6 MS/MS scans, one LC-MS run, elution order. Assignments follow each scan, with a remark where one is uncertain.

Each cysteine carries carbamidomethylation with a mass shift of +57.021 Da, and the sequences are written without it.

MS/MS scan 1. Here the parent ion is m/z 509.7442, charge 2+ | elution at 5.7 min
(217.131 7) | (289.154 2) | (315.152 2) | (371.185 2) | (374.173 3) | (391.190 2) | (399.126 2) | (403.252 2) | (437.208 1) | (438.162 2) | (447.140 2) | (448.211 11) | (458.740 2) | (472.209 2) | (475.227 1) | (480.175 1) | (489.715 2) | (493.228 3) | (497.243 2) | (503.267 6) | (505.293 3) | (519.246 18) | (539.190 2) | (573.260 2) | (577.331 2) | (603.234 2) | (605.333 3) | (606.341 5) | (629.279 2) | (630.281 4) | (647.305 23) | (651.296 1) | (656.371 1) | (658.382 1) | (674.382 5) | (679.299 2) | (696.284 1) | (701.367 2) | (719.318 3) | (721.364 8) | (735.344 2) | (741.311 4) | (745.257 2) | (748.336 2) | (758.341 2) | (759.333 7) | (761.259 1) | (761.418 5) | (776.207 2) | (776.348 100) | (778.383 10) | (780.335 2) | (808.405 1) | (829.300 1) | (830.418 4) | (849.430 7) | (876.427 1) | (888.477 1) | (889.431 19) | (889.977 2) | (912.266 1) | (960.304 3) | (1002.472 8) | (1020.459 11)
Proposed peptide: ELEQQESR
Confidence: 0.90
Other candidates: none
Chemical formula: C40H67N13O18
Mass error: +1.1 ppm
Intensity explained: 49%
Stretches of unproven order: E6-R8
Labelled peaks:
(217.131 7) ? | (289.154 2) ? | (315.152 2) y5-H2O++ | (371.185 2) ? | (374.173 3) ? | (391.190 2) y3+ | (399.126 2) ? | (403.252 2) ? | (437.208 1) ? | (438.162 2) ? | (447.140 2) ? | (448.211 11) ? | (458.740 2) ? | (472.209 2) ? | (475.227 1) ? | (480.175 1) ? | (489.715 2) ? | (493.228 3) ? | (497.243 2) ? | (503.267 6) ? | (505.293 3) ? | (519.246 18) y4+ | (539.190 2) ? | (573.260 2) ? | (577.331 2) ? | (603.234 2) ? | (605.333 3) ? | (606.341 5) ? | (629.279 2) ? | (630.281 4) y5-NH3+ | (647.305 23) y5+ | (651.296 1) ? | (656.371 1) ? | (658.382 1) ? | (674.382 5) ? | (679.299 2) ? | (696.284 1) ? | (701.367 2) ? | (719.318 3) ? | (721.364 8) ? | (735.344 2) ? | (741.311 4) ? | (745.257 2) ? | (748.336 2) ? | (758.341 2) y6-H2O+ | (759.333 7) ? | (761.259 1) ? | (761.418 5) ? | (776.207 2) ? | (776.348 100) y6+ | (778.383 10) ? | (780.335 2) ? | (808.405 1) ? | (829.300 1) ? | (830.418 4) ? | (849.430 7) ? | (876.427 1) ? | (888.477 1) ? | (889.431 19) y7+ | (889.977 2) ? | (912.266 1) ? | (960.304 3) ? | (1002.472 8) ? | (1020.459 11) ?

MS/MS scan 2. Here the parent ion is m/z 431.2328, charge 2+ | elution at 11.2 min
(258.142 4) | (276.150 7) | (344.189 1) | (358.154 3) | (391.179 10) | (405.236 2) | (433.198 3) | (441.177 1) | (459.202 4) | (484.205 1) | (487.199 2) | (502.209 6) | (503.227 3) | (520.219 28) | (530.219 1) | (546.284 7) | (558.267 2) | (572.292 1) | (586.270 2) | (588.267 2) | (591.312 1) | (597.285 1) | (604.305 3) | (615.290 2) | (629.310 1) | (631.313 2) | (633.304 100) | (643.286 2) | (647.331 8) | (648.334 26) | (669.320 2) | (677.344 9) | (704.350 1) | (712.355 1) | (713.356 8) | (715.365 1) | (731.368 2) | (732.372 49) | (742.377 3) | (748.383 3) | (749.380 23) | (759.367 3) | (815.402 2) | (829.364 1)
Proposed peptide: LTTLEER
Confidence: 0.75
Other candidates: something else, 0.25
Labelled peaks:
(258.142 4) ? | (276.150 7) ? | (344.189 1) ? | (358.154 3) ? | (391.179 10) ? | (405.236 2) ? | (433.198 3) y3+ | (441.177 1) ? | (459.202 4) ? | (484.205 1) ? | (487.199 2) ? | (502.209 6) ? | (503.227 3) ? | (520.219 28) ? | (530.219 1) ? | (546.284 7) y4+ | (558.267 2) ? | (572.292 1) ? | (586.270 2) ? | (588.267 2) ? | (591.312 1) ? | (597.285 1) ? | (604.305 3) ? | (615.290 2) ? | (629.310 1) ? | (631.313 2) ? | (633.304 100) ? | (643.286 2) ? | (647.331 8) y5+ | (648.334 26) ? | (669.320 2) ? | (677.344 9) ? | (704.350 1) ? | (712.355 1) ? | (713.356 8) ? | (715.365 1) ? | (731.368 2) y6-NH3+ | (732.372 49) ? | (742.377 3) ? | (748.383 3) y6+ | (749.380 23) ? | (759.367 3) ? | (815.402 2) ? | (829.364 1) ?

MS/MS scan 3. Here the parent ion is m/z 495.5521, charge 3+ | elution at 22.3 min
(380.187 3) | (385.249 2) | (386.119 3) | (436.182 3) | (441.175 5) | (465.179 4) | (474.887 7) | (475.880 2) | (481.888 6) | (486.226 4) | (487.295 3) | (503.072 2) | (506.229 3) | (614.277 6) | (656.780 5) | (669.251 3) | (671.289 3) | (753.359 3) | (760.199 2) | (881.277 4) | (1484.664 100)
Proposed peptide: unassigned

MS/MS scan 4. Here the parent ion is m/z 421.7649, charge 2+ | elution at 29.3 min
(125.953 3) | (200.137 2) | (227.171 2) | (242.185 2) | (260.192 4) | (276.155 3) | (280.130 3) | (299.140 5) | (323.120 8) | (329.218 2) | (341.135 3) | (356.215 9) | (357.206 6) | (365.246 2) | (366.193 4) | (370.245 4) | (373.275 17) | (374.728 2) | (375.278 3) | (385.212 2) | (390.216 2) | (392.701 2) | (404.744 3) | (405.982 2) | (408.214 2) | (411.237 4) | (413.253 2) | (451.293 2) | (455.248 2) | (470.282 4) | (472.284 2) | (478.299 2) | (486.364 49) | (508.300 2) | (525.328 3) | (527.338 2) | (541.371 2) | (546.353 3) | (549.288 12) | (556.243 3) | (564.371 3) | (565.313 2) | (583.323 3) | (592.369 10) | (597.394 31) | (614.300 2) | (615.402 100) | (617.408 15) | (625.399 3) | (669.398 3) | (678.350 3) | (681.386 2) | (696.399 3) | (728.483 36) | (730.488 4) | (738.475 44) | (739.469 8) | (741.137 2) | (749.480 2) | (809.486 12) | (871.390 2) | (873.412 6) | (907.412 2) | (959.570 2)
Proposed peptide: NLEILLK
Confidence: 0.80
Other candidates: something else, 0.20
Labelled peaks:
(125.953 3) ? | (200.137 2) a2+ | (227.171 2) int. IL | (242.185 2) y2-H2O+ | (260.192 4) y2+ | (276.155 3) ? | (280.130 3) ? | (299.140 5) ? | (323.120 8) ? | (329.218 2) ? | (341.135 3) ? | (356.215 9) int. LEI | (357.206 6) ? | (365.246 2) ? | (366.193 4) ? | (370.245 4) ? | (373.275 17) y3+ | (374.728 2) ? | (375.278 3) ? | (385.212 2) ? | (390.216 2) ? | (392.701 2) ? | (404.744 3) ? | (405.982 2) ? | (408.214 2) ? | (411.237 4) ? | (413.253 2) prec-NH3++ | (451.293 2) ? | (455.248 2) ? | (470.282 4) ? | (472.284 2) ? | (478.299 2) ? | (486.364 49) y4+ | (508.300 2) ? | (525.328 3) ? | (527.338 2) ? | (541.371 2) ? | (546.353 3) ? | (549.288 12) ? | (556.243 3) ? | (564.371 3) ? | (565.313 2) ? | (583.323 3) ? | (592.369 10) ? | (597.394 31) y5-H2O+ | (614.300 2) ? | (615.402 100) y5+ | (617.408 15) ? | (625.399 3) ? | (669.398 3) ? | (678.350 3) ? | (681.386 2) ? | (696.399 3) ? | (728.483 36) y6+ | (730.488 4) ? | (738.475 44) ? | (739.469 8) ? | (741.137 2) ? | (749.480 2) ? | (809.486 12) ? | (871.390 2) ? | (873.412 6) ? | (907.412 2) ? | (959.570 2) ?

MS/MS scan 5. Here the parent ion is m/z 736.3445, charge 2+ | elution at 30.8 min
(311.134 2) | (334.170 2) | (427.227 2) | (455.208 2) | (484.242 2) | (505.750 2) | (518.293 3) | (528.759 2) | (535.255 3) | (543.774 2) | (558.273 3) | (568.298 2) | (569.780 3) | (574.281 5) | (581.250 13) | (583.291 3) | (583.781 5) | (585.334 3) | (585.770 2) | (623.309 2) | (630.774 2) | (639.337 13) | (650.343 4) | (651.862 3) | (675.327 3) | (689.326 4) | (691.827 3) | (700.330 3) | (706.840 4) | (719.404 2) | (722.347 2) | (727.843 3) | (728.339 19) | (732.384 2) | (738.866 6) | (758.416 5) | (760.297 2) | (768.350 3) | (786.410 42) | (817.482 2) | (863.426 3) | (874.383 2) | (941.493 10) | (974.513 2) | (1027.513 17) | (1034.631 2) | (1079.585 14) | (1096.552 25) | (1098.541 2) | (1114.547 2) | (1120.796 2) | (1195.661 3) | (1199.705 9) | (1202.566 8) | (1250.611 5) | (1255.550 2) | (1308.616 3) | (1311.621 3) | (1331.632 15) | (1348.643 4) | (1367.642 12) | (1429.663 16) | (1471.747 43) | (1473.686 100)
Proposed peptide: no peptide assigned

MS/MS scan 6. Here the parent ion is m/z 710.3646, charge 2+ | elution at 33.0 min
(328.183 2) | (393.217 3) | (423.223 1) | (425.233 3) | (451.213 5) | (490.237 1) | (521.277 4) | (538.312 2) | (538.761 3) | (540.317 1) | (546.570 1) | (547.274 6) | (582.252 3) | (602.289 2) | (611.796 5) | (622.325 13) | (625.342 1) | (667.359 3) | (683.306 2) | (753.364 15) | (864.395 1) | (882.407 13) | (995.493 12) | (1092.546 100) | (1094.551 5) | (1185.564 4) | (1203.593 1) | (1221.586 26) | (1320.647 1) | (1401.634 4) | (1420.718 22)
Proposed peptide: no peptide assigned

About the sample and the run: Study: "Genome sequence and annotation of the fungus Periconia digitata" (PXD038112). Organism: Periconia digitata. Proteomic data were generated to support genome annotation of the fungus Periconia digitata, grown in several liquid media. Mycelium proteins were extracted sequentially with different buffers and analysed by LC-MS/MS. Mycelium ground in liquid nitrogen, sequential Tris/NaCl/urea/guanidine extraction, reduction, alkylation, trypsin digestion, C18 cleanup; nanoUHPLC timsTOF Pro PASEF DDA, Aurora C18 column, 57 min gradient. Enzyme used for proteolysis: trypsin. Mass spectrometer: timsTOF Pro.